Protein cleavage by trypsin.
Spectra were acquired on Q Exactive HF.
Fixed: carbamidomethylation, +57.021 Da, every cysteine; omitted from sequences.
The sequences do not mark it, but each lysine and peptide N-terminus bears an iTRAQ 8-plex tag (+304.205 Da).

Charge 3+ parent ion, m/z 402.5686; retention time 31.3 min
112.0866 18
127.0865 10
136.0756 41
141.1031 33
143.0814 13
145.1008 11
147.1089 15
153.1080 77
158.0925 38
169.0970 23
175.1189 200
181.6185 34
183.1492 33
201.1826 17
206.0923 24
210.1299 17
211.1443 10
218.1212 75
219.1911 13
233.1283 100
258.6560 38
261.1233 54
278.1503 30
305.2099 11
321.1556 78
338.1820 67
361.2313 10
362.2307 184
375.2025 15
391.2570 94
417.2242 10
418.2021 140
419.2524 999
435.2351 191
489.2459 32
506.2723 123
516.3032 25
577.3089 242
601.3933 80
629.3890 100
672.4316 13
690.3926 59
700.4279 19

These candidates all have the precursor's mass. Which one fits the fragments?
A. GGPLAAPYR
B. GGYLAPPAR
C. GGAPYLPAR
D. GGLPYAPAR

The peptide is GGPLAAPYR (A). Matched b and y ions stand at 12 for A, 3 for B, 3 for C and 5 for D.

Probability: 0.99
What each peak is: 112.0866 [Imm-R-NH3], 136.0756 [Imm-Y], 141.1031 [AP-CO internal], 143.0814 [AA internal], 158.0925 [y1-NH3+], 169.0970 [AP internal], 175.1189 [y1+], 183.1492 [PL-CO internal], 211.1443 [PL internal], 218.1212 [y3++], 233.1283 [PY-CO internal], 261.1233 [PY internal], 305.2099 [whole tag], 321.1556 [y2-NH3+], 338.1820 [y2+], 362.2307 [b1+], 391.2570 [a2+], 417.2242 [y3-H2O+], 419.2524 [b2+], 435.2351 [y3+], 489.2459 [y4-NH3+], 506.2723 [y4+], 516.3032 [b3+], 577.3089 [y5+], 601.3933 [a4+], 629.3890 [b4+], 672.4316 [a5+], 690.3926 [y6+], 700.4279 [b5+]